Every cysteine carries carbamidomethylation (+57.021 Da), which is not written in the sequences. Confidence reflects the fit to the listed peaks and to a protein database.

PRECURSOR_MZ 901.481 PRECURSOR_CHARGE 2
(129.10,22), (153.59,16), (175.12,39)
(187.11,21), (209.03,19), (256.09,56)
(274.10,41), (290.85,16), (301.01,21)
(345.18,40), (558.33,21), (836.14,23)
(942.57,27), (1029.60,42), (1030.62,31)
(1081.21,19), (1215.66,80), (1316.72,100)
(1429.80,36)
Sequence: GTDVLTGESGLTIAQIAR
Posterior probability: 0.90
Alternative assignments: none in contention
Intensity explained: 66%; Bond coverage: 8 of 17; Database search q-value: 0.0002; Protein: Aconitate hydratase A (acnA, A0A0K2G845); Position in protein: 603-620
Matched peaks: y1 175.12; y5 558.33; y9 942.57; y10 1029.60; y12 1215.66; y13 1316.72; y14 1429.80; b3 274.10; b3-H2O 256.09

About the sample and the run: The specimen is from Nitrospira moscoviensis. Proteins were proteolysed with trypsin. The data come from Q Exactive.